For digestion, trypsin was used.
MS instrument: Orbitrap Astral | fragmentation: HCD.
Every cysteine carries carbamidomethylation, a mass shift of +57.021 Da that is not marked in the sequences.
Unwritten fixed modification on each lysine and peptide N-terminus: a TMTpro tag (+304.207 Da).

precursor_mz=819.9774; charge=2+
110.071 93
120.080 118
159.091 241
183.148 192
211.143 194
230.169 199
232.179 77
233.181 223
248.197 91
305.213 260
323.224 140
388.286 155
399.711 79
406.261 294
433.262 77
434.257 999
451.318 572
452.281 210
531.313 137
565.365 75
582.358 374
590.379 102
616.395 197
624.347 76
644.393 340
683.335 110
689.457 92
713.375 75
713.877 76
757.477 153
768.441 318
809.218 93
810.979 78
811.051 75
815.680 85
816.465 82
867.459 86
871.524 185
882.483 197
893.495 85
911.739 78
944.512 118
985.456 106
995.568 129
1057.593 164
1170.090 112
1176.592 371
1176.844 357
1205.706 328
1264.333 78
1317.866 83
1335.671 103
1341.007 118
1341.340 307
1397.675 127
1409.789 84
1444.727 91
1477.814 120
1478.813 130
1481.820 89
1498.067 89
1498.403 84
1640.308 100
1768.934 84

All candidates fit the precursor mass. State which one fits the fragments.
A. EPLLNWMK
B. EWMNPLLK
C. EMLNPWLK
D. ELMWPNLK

Pick A, EPLLNWMK.

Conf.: high
Fragment matches: {"434.257": "b1", "451.318": "y1", "582.358": "y2", "644.393": "b3", "1205.706": "y7", "768.441": "y3", "406.261": "a1", "305.213": "whole tag", "159.091": "W immonium", "616.395": "a3", "882.483": "y4", "211.143": "internal PL", "183.148": "internal PL-CO", "871.524": "b5", "1057.593": "b6", "757.477": "b4", "531.313": "b2", "995.568": "y5", "810.979": "precursor-H2O++", "624.347": "internal PLLNW"}